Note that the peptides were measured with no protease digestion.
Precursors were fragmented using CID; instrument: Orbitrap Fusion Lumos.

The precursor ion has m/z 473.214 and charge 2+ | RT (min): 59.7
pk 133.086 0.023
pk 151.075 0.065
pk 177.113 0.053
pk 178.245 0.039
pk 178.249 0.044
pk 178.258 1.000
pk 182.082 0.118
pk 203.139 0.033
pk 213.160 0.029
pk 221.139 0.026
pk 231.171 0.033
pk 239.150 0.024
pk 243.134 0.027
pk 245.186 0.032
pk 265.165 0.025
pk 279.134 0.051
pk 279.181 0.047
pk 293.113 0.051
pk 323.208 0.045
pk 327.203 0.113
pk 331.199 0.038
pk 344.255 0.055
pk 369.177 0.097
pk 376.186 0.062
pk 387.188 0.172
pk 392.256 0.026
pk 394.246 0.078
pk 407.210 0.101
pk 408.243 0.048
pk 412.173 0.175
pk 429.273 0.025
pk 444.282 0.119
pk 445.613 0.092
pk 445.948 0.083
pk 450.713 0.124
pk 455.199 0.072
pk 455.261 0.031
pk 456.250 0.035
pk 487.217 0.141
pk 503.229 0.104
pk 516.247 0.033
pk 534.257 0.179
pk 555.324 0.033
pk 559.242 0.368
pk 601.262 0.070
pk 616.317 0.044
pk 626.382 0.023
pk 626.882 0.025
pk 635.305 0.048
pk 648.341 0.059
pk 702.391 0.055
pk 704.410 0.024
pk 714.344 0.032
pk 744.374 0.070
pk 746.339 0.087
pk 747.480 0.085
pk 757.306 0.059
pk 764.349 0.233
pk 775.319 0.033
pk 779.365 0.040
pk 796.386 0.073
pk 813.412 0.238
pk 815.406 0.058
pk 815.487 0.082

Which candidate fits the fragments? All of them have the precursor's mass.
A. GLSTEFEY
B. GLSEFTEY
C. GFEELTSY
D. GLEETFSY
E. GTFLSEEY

B fits best.

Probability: 99%
Marked peaks: 182.08: y1+, 412.17: y3+, 559.24: y4+, 775.32: y6+, 387.19: b4+, 534.26: b5+, 635.31: b6+, 764.35: b7+, 293.11: y2-H2O+, 757.31: y6-H2O+, 369.18: b4-H2O+, 516.25: b5-H2O+, 746.34: b7-H2O+